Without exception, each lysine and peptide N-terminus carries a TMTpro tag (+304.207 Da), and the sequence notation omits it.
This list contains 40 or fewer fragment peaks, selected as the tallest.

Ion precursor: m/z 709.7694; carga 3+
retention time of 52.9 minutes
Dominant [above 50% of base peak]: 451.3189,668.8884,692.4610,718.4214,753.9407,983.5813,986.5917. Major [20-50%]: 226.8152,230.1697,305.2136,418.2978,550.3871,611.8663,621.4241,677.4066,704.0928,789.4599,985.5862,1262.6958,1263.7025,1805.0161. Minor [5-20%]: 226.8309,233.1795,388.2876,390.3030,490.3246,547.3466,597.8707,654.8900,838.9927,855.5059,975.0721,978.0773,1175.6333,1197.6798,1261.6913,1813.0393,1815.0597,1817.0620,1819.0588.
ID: IKENENVAAVK 0.99
Mods: only the fixed ones | Chemical formula: C76[13C]21H166N18[15N]6O27 | Monoisotopic mass: 2126.2881 Da | Bond coverage: 9 of 10 | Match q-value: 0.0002 | From protein: Cell division protein FtsX (ftsX, Q6MRC2) | Location: 21-31 | Species: Bdellovibrio bacteriovorus | Order not fixed by the main ion series: K2-E3
Peak identities:
m/z 305.2136: whole tag
m/z 390.3030: a1
m/z 418.2978: b1
m/z 451.3189: y1
m/z 490.3246: b3^2
m/z 547.3466: b4^2
m/z 550.3871: y2
m/z 611.8663: b5^2
m/z 621.4241: y3
m/z 668.8884: b6^2
m/z 692.4610: y4
m/z 704.0928: prec-NH3^3
m/z 718.4214: b7^2
m/z 753.9407: b8^2
m/z 789.4599: b9^2
m/z 838.9927: b10^2
m/z 855.5059: y10^2

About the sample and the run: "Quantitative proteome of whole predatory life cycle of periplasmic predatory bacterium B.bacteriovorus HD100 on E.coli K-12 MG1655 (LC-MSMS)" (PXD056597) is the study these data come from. The sample analysed here came from Bdellovibrio bacteriovorus HD100. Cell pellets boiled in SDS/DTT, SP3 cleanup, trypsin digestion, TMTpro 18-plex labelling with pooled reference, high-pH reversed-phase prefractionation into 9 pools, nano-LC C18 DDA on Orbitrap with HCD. Conditions of this sample: strain: HD100 and K-12 MG1655; material: cell pellet; genotype: wild type; medium: Ca/HEPES buffer. The peptides result from digestion with trypsin. For these measurements the instrument was Orbitrap Fusion Lumos.